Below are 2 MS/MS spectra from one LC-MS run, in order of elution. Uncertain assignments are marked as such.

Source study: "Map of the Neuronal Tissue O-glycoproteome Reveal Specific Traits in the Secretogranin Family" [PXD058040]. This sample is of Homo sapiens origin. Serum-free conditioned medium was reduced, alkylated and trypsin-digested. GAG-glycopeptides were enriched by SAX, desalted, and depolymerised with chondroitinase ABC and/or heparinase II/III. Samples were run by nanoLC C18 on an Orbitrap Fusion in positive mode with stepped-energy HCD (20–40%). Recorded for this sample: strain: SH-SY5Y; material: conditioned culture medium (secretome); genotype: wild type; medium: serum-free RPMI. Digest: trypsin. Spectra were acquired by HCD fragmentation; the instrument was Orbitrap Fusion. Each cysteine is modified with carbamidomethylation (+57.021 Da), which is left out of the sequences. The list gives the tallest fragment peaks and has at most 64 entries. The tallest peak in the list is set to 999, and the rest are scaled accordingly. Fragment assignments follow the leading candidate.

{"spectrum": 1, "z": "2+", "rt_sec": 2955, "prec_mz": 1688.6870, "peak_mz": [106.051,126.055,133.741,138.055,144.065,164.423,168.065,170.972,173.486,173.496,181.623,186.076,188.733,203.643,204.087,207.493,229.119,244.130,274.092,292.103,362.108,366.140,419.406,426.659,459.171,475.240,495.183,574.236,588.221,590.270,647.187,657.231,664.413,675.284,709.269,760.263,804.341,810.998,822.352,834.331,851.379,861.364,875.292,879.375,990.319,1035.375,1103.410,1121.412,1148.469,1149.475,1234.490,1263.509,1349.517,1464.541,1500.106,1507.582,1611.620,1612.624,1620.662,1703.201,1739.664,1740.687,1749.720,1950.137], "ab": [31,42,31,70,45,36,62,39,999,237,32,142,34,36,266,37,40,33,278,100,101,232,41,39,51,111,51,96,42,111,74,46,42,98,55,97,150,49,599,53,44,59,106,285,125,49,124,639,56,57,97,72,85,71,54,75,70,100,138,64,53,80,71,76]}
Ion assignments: none made
Match: no reliable match

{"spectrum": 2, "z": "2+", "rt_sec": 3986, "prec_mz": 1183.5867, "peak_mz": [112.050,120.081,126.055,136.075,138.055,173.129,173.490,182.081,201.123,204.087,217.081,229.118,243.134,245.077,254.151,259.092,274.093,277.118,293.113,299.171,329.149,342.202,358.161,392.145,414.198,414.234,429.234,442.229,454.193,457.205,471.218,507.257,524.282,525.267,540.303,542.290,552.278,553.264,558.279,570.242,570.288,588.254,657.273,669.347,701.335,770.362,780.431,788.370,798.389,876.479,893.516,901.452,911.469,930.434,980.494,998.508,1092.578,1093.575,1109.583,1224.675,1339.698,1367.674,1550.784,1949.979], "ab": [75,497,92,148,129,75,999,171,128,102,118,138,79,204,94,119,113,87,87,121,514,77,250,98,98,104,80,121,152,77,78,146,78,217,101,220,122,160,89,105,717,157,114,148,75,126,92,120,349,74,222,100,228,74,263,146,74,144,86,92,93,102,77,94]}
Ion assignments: none made
Match: no confident match